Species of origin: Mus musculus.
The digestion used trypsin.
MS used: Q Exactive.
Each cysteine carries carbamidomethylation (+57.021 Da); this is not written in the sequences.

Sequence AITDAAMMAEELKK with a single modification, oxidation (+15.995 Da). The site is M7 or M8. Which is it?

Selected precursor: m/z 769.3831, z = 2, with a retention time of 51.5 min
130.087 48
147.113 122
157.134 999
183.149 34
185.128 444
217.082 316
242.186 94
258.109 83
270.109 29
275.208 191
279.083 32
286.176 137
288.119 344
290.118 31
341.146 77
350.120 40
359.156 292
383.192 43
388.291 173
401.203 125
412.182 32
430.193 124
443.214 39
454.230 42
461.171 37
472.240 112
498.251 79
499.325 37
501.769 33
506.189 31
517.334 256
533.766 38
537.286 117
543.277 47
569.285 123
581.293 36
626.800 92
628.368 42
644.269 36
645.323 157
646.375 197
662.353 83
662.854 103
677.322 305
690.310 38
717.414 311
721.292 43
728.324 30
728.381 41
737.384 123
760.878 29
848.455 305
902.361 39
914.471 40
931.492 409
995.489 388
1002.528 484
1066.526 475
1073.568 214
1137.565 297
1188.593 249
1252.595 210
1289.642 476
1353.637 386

The modified residue is M7: AITDAAM[+15.9949]MAEELKK. The observation of b7 at 690.310 and y7 at 848.455 is consistent with M7 and inconsistent with M8.

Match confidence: 0.99
Identified fragments: y1-NH3 130.087, y1 147.113, a2 157.134, b2 185.128, internal-TD 217.082, internal-LK 242.186, internal-DAA 258.109, internal-TDA-H2O 270.109, y2 275.208, internal-M[+15.9949]M 279.083, b3 286.176, internal-TDA 288.119, internal-AAM[+15.9949] 290.118, internal-AM[+15.9949]M 350.120, internal-TDAA 359.156, b4-H2O 383.192, y3 388.291, b4 401.203, internal-AEEL 443.214, b5-H2O 454.230, internal-MAEE 461.171, b5 472.240, y8(2+) 498.251, y4-H2O 499.325, y9-CH4SO(2+) 501.769, y4 517.334, y9(2+) 533.766, y10-CH4SO(2+) 537.286, b6 543.277, y10(2+) 569.285, y11(2+) 626.800, y5-H2O 628.368, y12-CH4SO(2+) 645.323, y5 646.375, y12(2+) 677.322, b7 690.310, y6 717.414, p-CH4SO(2+) 737.384, y7 848.455, y8-CH4SO 931.492, y8 995.489, y9-CH4SO 1002.528, y9 1066.526, y10-CH4SO 1073.568, y10 1137.565, y11-CH4SO 1188.593, y11 1252.595, y12-CH4SO 1289.642, y12 1353.637